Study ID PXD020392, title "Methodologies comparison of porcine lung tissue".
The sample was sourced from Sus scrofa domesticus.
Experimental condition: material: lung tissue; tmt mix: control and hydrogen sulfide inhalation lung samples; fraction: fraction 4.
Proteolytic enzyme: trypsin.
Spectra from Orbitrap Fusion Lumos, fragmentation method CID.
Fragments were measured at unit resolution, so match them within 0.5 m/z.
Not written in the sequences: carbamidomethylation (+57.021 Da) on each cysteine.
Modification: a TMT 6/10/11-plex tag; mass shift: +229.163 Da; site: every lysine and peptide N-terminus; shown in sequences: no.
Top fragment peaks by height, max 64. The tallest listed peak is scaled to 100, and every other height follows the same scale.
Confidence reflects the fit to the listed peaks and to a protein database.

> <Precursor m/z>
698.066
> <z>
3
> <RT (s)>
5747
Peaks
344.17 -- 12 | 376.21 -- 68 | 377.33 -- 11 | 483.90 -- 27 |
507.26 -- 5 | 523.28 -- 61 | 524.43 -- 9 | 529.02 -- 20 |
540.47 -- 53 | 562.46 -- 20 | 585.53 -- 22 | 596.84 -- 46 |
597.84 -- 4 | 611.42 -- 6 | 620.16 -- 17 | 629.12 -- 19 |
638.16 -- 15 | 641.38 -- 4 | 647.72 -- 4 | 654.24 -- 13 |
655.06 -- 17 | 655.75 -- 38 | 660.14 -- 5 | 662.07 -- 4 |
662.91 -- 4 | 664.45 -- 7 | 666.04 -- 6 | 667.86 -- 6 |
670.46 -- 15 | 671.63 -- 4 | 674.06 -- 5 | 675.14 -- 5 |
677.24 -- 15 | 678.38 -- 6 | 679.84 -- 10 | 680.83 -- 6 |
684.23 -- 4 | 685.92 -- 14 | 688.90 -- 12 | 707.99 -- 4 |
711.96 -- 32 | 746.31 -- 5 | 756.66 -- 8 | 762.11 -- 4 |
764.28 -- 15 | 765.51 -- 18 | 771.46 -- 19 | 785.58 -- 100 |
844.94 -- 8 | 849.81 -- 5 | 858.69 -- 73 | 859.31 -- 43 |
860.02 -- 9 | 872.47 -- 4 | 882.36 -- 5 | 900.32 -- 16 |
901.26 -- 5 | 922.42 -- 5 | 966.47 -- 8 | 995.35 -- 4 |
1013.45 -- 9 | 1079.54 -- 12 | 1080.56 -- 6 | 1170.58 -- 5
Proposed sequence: NPGLQNLLLDDFFK (0.99)
Monoisotopic mass: 2091.1770 Da | Intensity explained: 60% | Bond coverage: 11 of 13 | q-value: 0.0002 | Neutral mass: 2091.176 Da
Ion assignments:
m/z 344.17: b1
m/z 376.21: y1
m/z 377.33: y1 isotope
m/z 483.90: b7^2
m/z 507.26: y6^2
m/z 523.28: y2
m/z 524.43: y2 isotope
m/z 540.47: b8^2
m/z 596.84: b9^2
m/z 611.42: b4
m/z 620.16: y8^2
m/z 654.24: b10^2
m/z 670.46: y3
m/z 671.63: y3 isotope
m/z 677.24: y9^2
m/z 711.96: b11^2
m/z 785.58: b12^2 or y4
m/z 858.69: b13^2
m/z 882.36: y5-H2O
m/z 900.32: y5
m/z 901.26: y5 isotope
m/z 966.47: b7
m/z 1013.45: y6
m/z 1079.54: b8
m/z 1080.56: b8 isotope